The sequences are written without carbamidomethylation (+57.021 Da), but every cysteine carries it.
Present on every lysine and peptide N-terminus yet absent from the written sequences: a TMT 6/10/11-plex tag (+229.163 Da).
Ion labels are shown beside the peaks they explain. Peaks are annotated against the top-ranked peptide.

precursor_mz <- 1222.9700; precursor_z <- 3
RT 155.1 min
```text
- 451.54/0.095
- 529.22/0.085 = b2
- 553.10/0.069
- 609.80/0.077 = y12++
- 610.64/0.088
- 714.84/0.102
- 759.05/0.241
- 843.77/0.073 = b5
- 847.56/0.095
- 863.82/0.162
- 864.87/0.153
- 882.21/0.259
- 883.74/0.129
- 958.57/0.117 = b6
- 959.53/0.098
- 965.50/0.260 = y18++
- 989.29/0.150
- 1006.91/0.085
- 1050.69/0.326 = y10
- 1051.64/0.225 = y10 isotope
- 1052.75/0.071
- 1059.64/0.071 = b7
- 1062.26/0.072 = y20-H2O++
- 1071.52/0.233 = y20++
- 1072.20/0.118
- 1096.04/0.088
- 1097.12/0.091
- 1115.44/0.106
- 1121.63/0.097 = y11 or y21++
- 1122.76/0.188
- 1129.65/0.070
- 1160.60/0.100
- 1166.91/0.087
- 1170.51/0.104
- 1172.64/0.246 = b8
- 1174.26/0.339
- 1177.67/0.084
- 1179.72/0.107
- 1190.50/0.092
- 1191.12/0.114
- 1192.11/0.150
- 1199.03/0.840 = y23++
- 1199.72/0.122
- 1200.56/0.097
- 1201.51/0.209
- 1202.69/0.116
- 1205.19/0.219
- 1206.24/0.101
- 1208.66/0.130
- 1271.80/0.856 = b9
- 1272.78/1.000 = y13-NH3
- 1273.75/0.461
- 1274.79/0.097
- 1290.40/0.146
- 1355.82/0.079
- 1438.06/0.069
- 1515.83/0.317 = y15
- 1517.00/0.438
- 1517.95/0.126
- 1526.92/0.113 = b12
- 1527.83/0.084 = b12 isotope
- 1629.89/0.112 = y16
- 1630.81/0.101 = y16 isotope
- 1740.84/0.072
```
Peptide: LWANEDTLVPGTPDLWNPEAPAPAPVHGLGFR
Est. probability: 90%
Not ruled out: none
Molecular formula: C167[13C]4H253N42[15N]O47
Calculated monoisotopic mass: 3665.8834 Da
Precursor mass error: +1.3 ppm
Intensity explained: 46%
Bonds covered: 12 of 31
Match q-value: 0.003

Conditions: Material from Paratrimastix pyriformis was analysed. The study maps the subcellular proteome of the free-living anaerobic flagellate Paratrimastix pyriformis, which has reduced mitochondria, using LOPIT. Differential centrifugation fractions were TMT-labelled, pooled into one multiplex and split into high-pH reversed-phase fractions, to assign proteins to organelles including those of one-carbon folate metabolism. Sample conditions: material: cells; tmt channels: differential centrifugation subcellular fractions (LOPIT). Digested with trypsin. Mass spectrometer Orbitrap Fusion, fragmentation CID. Low-resolution MS/MS; allow 0.5 m/z on fragment masses.